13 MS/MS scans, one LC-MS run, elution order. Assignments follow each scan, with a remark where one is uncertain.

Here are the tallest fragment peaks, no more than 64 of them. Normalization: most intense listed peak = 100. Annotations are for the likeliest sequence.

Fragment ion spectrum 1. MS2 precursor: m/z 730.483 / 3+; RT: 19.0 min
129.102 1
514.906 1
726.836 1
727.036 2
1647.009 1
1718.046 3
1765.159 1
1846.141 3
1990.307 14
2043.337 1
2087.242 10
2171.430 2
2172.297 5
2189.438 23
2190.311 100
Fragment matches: no ion series assigned
Rank 1: no reliable match
Precursor neutral mass: 2188.427 Da

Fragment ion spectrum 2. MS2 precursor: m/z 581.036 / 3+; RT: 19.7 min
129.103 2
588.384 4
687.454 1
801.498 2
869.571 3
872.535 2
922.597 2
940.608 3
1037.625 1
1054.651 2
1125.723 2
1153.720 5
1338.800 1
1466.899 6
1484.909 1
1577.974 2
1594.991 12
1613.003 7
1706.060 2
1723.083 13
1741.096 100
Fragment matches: no ion series assigned
Rank 1: none found
Precursor neutral mass: 1740.086 Da

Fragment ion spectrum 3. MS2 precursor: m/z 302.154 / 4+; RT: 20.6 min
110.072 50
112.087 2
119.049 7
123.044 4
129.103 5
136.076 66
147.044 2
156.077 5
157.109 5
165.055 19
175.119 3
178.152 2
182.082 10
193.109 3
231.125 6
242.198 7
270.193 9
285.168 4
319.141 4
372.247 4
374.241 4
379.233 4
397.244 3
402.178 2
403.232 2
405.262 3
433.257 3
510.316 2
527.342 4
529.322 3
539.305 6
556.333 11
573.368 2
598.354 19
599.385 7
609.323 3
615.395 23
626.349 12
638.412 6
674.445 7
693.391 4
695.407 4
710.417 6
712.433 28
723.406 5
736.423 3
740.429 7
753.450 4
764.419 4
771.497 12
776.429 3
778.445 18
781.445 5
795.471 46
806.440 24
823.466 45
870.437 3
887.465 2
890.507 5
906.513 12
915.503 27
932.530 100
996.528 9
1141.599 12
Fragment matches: y1 +Y at 182.082, y2 +H at 319.141, b2++ +RR at 157.109, b6 at 740.429, b7 +M(+15.99) at 887.465, y3-CH4SO at 402.178, b5-NH3 at 626.349, b6-NH3 at 723.406, b7-CH4SO at 823.466, b7-NH3 at 870.437, a3 at 372.247, a6 at 712.433, imm H at 110.072, imm R-NH3 at 112.087, imm Y at 136.076
Rank 1: RRSRSPM(+15.99)HY
Match probability: 95%
Intensity explained: 34% | Protein's organism: Homo sapiens | Precursor neutral mass: 1204.587 Da

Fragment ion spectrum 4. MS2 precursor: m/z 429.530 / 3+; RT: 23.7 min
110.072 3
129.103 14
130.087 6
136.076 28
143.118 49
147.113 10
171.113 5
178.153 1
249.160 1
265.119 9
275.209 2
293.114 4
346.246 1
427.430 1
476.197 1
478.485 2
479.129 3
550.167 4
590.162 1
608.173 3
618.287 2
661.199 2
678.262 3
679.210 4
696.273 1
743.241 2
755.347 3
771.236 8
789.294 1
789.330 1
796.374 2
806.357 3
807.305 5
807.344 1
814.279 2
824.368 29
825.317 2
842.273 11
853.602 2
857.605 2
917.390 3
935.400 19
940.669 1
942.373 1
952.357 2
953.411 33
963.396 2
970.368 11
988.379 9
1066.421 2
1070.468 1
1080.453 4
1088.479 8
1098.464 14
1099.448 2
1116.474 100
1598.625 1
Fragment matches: no ion series assigned
Rank 1: no reliable match
Precursor neutral mass: 1285.568 Da

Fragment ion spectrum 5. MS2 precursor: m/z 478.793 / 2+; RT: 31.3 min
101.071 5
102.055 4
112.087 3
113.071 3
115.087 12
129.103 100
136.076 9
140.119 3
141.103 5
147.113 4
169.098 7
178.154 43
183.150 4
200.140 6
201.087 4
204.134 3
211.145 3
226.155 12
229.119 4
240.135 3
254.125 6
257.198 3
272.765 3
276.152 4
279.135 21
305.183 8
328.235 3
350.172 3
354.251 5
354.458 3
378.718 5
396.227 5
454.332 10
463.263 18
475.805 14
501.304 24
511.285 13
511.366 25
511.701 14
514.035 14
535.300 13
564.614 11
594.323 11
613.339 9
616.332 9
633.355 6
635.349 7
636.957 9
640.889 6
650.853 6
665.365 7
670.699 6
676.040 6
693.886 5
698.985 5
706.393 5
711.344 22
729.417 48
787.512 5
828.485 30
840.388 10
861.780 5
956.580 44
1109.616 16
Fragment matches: y1 +K at 147.113, y2 +G at 204.134, y3 +T at 305.183, y5 +PV at 501.304, y6 +D at 616.332, y7 +I at 729.417, y8 +V at 828.485, y1-H2O at 129.103, b2-NH3 at 211.145, precursor at 956.580
Rank 1: KVIDPVTGK
Match probability: 99%
Intensity explained: 37% | Protein's organism: Homo sapiens | Precursor neutral mass: 955.571 Da

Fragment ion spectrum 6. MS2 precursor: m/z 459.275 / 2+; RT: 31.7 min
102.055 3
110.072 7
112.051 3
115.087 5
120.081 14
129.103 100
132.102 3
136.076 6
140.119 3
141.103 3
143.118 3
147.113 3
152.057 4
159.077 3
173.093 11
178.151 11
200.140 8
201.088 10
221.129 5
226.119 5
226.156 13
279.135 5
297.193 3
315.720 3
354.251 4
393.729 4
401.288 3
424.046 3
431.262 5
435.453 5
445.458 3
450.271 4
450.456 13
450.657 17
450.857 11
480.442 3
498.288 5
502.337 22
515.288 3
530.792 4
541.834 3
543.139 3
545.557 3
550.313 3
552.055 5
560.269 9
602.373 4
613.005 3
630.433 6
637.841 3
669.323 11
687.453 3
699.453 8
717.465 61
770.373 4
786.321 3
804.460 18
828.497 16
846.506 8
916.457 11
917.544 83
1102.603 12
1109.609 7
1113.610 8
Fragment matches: y1 +L at 132.102, y3 +IR at 401.288, y4 +T at 502.337, y5 +K at 630.433, y5++ at 315.720, y6 +S at 717.465, y7 +E at 846.506, b2 +AE at 201.088, b7++ at 393.729, y6-H2O at 699.453, y7-H2O at 828.497, a2 at 173.093, precursor-H2O++ at 450.271, precursor at 917.544, imm E at 102.055
Rank 1: AESKTIRL
Match probability: 98%
Intensity explained: 38% | Protein's organism: Homo sapiens | Precursor neutral mass: 916.535 Da

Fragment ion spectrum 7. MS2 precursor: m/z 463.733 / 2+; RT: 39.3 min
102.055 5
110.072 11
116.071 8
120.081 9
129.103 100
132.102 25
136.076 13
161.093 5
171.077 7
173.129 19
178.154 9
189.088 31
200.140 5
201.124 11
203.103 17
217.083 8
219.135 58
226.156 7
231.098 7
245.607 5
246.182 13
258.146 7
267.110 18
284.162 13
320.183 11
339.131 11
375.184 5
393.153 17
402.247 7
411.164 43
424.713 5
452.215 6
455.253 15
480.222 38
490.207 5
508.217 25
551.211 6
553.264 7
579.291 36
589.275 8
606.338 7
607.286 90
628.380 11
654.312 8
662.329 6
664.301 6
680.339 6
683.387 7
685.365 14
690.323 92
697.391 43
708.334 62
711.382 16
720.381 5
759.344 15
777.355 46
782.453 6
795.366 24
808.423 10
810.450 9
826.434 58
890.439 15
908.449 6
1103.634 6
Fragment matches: y1 +I at 132.102, y2 +S at 219.135, y3 +T at 320.183, b2 +HE at 267.110, b4 +GS at 411.164, b5 +P at 508.217, b6 +V at 607.286, b7 +T at 708.334, b8 +S at 795.366, y2-H2O at 201.124, b4-H2O at 393.153, b5-H2O at 490.207, b5-H2O++ at 245.607, b6-H2O at 589.275, b7-H2O at 690.323, b8-H2O at 777.355, a5 at 480.222, a6 at 579.291, a7 at 680.339, int TS-CO at 161.093, int TS-H2O at 171.077, int TS at 189.088, int SPV at 284.162, imm E at 102.055, imm H at 110.072
Rank 1: HEGSPVTSI
Match probability: 95%
Intensity explained: 57% | Protein's organism: Homo sapiens | Precursor neutral mass: 925.451 Da

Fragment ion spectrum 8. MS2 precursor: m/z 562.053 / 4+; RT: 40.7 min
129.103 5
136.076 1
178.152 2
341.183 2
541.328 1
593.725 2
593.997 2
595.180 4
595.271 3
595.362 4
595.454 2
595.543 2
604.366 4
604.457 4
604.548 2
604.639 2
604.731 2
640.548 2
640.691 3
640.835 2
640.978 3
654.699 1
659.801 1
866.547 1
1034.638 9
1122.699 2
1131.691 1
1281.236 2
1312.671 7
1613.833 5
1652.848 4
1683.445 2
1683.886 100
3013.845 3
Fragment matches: no ion series assigned
Rank 1: unassigned
Precursor neutral mass: 2244.183 Da

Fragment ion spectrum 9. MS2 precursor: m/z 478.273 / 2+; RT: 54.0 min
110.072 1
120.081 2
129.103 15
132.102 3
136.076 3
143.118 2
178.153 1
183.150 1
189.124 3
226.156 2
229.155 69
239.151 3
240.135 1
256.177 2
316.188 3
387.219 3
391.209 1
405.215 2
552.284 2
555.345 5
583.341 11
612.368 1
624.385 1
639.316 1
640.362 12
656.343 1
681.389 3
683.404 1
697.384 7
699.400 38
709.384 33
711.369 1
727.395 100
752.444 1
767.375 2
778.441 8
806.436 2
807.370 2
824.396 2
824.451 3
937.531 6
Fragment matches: y1 +L at 132.102, y2 +P at 229.155, y3 +S at 316.188, b2 +VR at 256.177, b3 +M at 387.219, b5 +PV at 583.341, b6 +G at 640.362, b7 +S at 727.395, b8 +P at 824.451, b2-NH3 at 239.151, b7-H2O at 709.384, b8-H2O at 806.436, a5 at 555.345, a6 at 612.368, a7 at 699.400
Rank 1: VRMPVGSPL
Match probability: 95%
Intensity explained: 79% | Protein's organism: Homo sapiens | Precursor neutral mass: 954.531 Da

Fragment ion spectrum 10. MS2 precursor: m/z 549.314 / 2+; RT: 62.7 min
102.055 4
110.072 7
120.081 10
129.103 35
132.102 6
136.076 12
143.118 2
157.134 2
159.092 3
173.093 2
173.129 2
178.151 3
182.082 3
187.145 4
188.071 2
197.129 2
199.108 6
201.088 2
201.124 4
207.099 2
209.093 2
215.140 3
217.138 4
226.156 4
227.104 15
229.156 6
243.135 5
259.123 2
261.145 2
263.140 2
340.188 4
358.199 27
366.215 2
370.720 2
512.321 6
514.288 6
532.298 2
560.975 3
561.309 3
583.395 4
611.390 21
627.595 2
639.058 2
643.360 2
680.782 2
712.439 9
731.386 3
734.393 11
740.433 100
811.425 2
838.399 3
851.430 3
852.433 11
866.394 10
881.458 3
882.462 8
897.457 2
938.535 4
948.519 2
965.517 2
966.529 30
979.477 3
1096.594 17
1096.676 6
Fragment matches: no ion series assigned
Rank 1: no reliable match
Precursor neutral mass: 1096.613 Da

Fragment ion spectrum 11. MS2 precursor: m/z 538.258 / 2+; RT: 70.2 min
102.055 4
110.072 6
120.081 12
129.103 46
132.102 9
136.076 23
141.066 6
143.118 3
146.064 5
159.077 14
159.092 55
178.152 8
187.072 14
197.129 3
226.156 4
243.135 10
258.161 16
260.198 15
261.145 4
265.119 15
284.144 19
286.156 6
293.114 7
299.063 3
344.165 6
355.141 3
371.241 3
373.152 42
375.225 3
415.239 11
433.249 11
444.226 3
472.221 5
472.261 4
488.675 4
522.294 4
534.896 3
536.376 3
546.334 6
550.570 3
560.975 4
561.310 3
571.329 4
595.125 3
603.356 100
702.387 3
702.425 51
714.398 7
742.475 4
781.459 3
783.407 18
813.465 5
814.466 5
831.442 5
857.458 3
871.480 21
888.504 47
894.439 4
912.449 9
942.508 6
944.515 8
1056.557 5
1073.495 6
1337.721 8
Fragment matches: y1 +L at 132.102, y2 +K at 260.198, y3 +D at 375.225, y4 +F at 522.294, y6 +NF at 783.407, y7 +E at 912.449, b2 +YE at 293.114, y7-H2O at 894.439, a2 at 265.119, imm E at 102.055, imm F at 120.081, imm Y at 136.076
Rank 1: YENFFDKL
Match probability: 95%
Intensity explained: 16% | Protein's organism: Homo sapiens | Precursor neutral mass: 1074.501 Da

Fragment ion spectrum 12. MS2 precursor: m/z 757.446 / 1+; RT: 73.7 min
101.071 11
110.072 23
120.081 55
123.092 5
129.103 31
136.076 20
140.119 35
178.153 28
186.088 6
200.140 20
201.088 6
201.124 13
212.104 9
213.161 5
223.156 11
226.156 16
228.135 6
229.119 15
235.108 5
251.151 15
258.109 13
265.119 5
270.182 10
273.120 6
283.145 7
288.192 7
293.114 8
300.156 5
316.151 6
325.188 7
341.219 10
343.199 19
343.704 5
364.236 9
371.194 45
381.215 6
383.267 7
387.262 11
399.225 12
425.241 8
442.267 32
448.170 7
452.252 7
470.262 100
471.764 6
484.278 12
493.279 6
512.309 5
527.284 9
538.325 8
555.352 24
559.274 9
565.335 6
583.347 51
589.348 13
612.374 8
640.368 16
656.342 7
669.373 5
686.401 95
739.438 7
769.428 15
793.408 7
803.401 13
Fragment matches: y3 +IGV at 288.192, y4 +V at 387.262, b2 +AE at 201.088, b3 +G at 258.109, b4 +L at 371.194, b5 +V at 470.262, b6 +I at 583.347, b7 +G at 640.368, y3-H2O at 270.182, b5-H2O at 452.252, b6-H2O at 565.335, a4 at 343.199, a5 at 442.267, a6 at 555.352, a7 at 612.374, precursor-H2O at 739.438, int EGL at 300.156, int GLVI at 383.267, int EGLV at 399.225
Rank 1: AEGLVIGV
Match probability: 75%
Other possibilities: DLAAVLGV - 15%
Another sequence also explains some of the peaks.
Precursor neutral mass: 756.439 Da

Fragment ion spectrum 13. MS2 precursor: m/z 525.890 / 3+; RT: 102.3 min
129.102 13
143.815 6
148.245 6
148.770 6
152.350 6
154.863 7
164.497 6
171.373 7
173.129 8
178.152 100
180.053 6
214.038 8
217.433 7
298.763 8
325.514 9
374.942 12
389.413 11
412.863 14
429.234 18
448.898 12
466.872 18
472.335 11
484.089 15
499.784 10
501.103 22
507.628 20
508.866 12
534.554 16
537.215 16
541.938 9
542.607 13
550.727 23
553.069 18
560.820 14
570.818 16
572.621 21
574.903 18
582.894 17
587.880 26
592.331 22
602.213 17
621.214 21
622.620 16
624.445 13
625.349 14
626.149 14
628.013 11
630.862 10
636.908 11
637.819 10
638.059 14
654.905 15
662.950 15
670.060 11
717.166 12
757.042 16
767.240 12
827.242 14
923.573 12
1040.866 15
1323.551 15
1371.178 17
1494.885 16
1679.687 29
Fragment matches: no ion series assigned
Rank 1: unknown
Precursor neutral mass: 1574.648 Da

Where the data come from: The sample material stems from Homo sapiens. Immunopeptidomics of the human ECN90 beta-cell line, resting or exposed to interferon-alpha, to see how the cytokine changes the HLA class I peptide repertoire. Only interferon-alpha-treated runs are present in this subset, with biological replicates split into odd and even HPLC fractions. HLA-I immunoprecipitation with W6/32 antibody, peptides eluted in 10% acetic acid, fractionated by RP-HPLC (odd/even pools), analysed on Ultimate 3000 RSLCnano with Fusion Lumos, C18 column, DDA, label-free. Conditions of this sample: strain: ECN90 beta-cell line; material: pancreatic beta cells; treatment: interferon-alpha; fraction: even HPLC fractions pool. The experiment did not involve protease digestion of the sample.